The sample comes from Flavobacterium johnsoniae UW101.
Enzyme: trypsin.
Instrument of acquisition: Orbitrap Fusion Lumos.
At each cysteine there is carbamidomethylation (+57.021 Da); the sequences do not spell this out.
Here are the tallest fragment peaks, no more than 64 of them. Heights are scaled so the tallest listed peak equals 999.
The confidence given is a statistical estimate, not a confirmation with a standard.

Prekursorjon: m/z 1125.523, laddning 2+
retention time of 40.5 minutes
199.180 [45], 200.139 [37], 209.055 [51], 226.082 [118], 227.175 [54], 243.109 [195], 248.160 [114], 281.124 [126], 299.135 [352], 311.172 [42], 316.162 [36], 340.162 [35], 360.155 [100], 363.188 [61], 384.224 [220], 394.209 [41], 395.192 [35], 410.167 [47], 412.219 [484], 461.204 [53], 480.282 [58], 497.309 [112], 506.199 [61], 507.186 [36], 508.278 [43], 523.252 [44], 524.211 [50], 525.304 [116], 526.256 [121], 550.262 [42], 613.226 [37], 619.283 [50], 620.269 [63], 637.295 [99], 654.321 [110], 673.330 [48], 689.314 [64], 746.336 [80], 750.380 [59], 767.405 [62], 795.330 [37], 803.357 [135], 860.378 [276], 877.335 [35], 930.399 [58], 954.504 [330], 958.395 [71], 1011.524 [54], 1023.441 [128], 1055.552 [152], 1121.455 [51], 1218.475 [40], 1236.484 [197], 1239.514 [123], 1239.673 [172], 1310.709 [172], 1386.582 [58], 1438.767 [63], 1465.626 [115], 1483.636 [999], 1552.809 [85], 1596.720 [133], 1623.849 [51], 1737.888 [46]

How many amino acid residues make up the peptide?
Peptide length = 20 residues.

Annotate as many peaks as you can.
248.160 = y(2) +TK; 363.188 = y(3) +D; 526.256 = y(4) +Y; 689.314 = y(5) +Y; 746.336 = y(6) +G; 803.357 = y(7) +G; 860.378 = y(8) +G; 1023.441 = y(9) +Y; 1239.514 = y(11) +DT; 1386.582 = y(12) +F; 1483.636 = y(13) +P; 1596.720 = y(14) +L; 243.109 = b(2) +NQ; 340.162 = b(3) +P; 654.321 = b(6) +SNL; 767.405 = b(7) +L; 1011.524 = b(9) +PF; 1465.626 = y(13)-H2O; 226.082 = b(2)-NH3; 410.167 = b(4)-NH3; 524.211 = b(5)-NH3; 637.295 = b(6)-NH3; 750.380 = b(7)-NH3; 281.124 = internal-PSN-H2O; 299.135 = internal-PSN; 360.155 = internal-PFD; 412.219 = internal-PSNL; 461.204 = internal-PFDT; 525.304 = internal-PSNLL

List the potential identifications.
NQPSNLLPFDTYGGGYYDTK, 99%
Further peaks fit a co-eluting peptide: IIASQNANQALATPALFSYTR [z=2] - 227.175 = b(2); 673.330 = y(5); 954.504 = y(8); 1055.552 = y(9); 1239.673 = y(11); 1310.709 = y(12); 1438.767 = y(13); 1552.809 = y(14); 1623.849 = y(15); 1737.888 = y(16)